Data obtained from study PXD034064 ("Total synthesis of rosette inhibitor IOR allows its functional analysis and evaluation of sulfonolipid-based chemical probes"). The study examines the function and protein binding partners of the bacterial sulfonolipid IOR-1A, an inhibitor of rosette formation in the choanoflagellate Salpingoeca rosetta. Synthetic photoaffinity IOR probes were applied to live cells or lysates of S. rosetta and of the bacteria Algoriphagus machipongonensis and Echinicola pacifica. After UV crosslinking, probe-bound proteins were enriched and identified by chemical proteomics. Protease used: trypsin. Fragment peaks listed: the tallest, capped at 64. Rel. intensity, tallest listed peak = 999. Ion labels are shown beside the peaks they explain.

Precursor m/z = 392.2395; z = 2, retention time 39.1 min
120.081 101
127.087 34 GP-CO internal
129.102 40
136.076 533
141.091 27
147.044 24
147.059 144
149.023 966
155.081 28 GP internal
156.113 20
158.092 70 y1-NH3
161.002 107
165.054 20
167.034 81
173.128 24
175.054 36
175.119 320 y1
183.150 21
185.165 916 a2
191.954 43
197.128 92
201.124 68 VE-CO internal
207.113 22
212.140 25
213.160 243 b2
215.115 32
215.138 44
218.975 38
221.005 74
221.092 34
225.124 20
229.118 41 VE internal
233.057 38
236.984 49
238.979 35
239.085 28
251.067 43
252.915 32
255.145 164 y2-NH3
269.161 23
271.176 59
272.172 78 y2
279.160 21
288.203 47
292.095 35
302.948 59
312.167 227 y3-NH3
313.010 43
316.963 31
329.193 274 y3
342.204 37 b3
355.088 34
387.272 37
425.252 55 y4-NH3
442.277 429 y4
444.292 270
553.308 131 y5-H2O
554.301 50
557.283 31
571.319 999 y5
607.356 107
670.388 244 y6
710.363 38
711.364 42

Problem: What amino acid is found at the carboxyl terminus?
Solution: Arginine [R].

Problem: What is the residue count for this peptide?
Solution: The peptide is 7 residues long.

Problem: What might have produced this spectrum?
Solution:
1) LVEIGPR | 99%

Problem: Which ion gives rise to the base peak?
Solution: It is y5 at m/z 571.319: the last 5 residues (EIGPR), charge 1+.

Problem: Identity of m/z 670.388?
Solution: m/z 670.388 represents y6, namely the last 6 residues (VEIGPR), charge 1+.

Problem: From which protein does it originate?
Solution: Brix domain-containing protein (PTSG_05295, F2UA10, Salpingoeca rosetta), residues 268 to 274; it is shared, with other genes numbering 1.

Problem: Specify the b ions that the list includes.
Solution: b2 and b3.